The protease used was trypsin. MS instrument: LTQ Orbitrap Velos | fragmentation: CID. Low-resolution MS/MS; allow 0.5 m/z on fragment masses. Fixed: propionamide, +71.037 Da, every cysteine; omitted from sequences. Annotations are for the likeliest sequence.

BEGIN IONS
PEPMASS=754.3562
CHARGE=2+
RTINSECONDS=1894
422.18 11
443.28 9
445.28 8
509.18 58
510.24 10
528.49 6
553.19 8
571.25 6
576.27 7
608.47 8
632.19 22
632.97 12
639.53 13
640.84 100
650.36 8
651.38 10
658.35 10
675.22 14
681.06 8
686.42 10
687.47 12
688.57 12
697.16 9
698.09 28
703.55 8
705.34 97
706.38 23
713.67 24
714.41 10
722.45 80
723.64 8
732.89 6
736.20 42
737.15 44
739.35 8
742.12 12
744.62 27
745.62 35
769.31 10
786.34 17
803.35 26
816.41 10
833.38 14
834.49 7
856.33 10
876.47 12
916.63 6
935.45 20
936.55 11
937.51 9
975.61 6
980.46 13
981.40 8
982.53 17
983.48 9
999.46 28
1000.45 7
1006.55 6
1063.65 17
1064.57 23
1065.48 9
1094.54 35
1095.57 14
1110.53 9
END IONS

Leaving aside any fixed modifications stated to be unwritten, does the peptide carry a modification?
Yes, the peptide carries oxidation on M5 and oxidation on M10.

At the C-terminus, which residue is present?
K = lysine.

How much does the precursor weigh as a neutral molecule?
(m/z − 1.00728) × 2 = 1506.698 Da.

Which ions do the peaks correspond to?
422.18: y3
509.18: y4
608.47: y5
705.34: y6
833.38: y7
980.46: y8
1094.54: y9
640.84: y10^2
675.22: b5
803.35: b6
999.46: b8
816.41: y7-NH3
786.34: b6-NH3
745.62: p-H2O^2
706.38: y6 iso1
834.49: y7 iso1
1000.45: b8 iso1
1095.57: y9 iso1

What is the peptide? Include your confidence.
INWNM(ox)QPVSM(ox)QK (very high)

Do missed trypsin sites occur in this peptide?
There are none.

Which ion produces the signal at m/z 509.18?
The ion y4 gives the peak at m/z 509.18; it corresponds to the last 4 residues (SMQK), charge 1+.

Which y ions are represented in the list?
y3, y4, y5, y6, y7, y8, y9 and y10.

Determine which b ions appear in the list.
b5, b6 and b8.